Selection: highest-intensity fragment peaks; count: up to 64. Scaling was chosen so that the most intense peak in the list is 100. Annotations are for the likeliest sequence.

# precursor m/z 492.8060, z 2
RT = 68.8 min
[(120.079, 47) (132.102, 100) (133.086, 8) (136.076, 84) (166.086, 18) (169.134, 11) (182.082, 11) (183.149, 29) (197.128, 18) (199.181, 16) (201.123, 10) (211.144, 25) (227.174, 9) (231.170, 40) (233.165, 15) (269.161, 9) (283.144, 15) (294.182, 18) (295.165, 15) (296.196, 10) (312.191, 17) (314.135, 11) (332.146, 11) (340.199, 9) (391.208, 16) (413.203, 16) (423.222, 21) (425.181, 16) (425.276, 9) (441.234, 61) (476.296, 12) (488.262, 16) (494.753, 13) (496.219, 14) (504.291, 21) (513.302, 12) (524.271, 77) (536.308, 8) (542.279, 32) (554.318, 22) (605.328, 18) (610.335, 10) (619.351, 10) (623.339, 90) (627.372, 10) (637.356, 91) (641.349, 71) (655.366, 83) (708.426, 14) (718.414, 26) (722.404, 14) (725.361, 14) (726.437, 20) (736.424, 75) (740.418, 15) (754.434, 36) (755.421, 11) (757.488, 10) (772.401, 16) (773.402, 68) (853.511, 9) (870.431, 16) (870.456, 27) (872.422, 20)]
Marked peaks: 132.102 -> y1, 183.149 -> a2, 211.144 -> b2, 231.170 -> y2, 294.182 -> internal PLT-H2O, 312.191 -> internal PLT, 314.135 -> internal TET-H2O, 332.146 -> internal TET, 425.276 -> b4, 441.234 -> internal PLTE, 536.308 -> b5-H2O, 542.279 -> internal PLTET, 554.318 -> b5, 627.372 -> a6, 637.356 -> b6-H2O, 641.349 -> internal PLTETV, 655.366 -> b6, 726.437 -> a7, 736.424 -> b7-H2O, 754.434 -> b7
Proposed sequence: IPLTETVVL
P(correct): 0.98
Next best: none in contention
Mods: none; Bond coverage: 6 of 8; Taxon: Homo sapiens; Residues the ladder does not order: I1-P2, L3-T4

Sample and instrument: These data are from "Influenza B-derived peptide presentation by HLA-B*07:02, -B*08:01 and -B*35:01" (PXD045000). Sample source (organism): Homo sapiens. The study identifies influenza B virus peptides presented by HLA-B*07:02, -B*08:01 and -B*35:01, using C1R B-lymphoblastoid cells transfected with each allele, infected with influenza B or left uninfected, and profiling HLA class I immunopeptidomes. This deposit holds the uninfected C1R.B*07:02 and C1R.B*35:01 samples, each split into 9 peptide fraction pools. Recorded for this sample: strain: C1R.B*35:01; material: B-lymphoblastoid cells; genotype: transfected with HLA-B*35:01; treatment: uninfected; extract: HLA class I peptides immunopurified with W6/32 antibody; fraction: pool 8. A protease was not used on the sample before the peptides were measured. Mass spectrometer: Q Exactive.